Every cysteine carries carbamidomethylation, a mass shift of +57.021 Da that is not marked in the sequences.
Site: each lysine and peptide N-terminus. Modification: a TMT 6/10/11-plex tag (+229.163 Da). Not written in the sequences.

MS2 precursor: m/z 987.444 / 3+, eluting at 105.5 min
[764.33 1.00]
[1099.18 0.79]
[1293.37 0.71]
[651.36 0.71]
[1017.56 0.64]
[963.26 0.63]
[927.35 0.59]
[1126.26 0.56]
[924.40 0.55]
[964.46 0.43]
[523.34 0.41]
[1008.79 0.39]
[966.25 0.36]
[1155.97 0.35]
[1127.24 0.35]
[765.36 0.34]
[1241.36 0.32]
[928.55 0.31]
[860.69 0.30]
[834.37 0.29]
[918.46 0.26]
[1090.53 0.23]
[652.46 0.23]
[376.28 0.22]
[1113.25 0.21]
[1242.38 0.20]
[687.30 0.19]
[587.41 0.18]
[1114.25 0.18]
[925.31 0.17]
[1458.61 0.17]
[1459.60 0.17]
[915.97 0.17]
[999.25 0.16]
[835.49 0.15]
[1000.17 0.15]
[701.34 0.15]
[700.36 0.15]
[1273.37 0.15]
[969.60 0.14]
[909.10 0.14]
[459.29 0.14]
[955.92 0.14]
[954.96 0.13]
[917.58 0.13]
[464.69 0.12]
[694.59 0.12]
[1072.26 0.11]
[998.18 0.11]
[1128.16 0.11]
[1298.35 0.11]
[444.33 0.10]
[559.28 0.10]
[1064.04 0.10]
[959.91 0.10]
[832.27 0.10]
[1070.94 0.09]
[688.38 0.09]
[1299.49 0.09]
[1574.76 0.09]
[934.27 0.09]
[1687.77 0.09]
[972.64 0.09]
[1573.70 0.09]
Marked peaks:
376.28 y1 +K
523.34 y2 +M[+15.9949]
651.36 y3 +Q
764.33 y4 +L
927.35 y5 +Y
998.18 y6 +A
1113.25 y7 +D
1273.37 y8 +C
832.27 y11 2+ +CDN
860.69 y12 2+ +G
917.58 y13 2+ +D
999.25 y14 2+ +Y
1064.04 y15 2+ +E
444.33 b2 +TI
559.28 b3 +D
687.30 b4 +Q
834.37 b5 +F
963.26 b6 +E
1126.26 b7 +Y
1241.36 b8 +D
1298.35 b9 +G
1458.61 b10 +C
1573.70 b11 +D
1687.77 b12 +N
924.40 b13 2+ +C
1017.56 b15 2+ +DA
1099.18 b16 2+ +Y
1155.97 b17 2+ +L
1293.37 b19 2+ +QM[+15.9949]
652.46 y3 isotope
688.38 b4 isotope
765.36 y4 isotope
835.49 b5 isotope
964.46 b6 isotope
1114.25 y7 isotope
1127.24 b7 isotope
1242.38 b8 isotope
1299.49 b9 isotope
1459.60 b10 isotope
1574.76 b11 isotope
Candidate sequences:
#1 TIDQFEYDGCDNCDAYLQM[+15.9949]K 0.99
Modifications: oxidation on M19
From protein: Transcription elongation factor SPT4 (SUPT4H1, P63272)
Position in protein: 24-43
Protein's organism: Homo sapiens
Order not shown by the fragments: T1-I2

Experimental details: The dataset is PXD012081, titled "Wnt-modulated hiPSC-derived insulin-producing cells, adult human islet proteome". Source organism: Homo sapiens. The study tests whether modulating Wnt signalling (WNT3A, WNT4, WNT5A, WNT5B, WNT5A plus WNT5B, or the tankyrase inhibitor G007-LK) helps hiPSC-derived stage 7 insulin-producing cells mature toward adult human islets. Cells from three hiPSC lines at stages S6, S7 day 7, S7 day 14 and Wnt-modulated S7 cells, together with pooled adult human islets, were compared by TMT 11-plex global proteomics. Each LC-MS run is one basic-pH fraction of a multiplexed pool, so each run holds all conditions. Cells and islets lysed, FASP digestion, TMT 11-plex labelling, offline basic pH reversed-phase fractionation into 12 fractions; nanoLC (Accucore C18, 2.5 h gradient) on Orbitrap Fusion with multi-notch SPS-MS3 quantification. Experimental condition: run type: fraction series; material: hiPSC-derived pancreatic endocrine cells and adult pancreatic islets (mixed in TMT pool); extract: basic pH reversed-phase peptide fraction. Cleaved with trypsin. Recorded with CID fragmentation (instrument: Orbitrap Fusion). The fragment scans are low resolution (about ±0.5 m/z).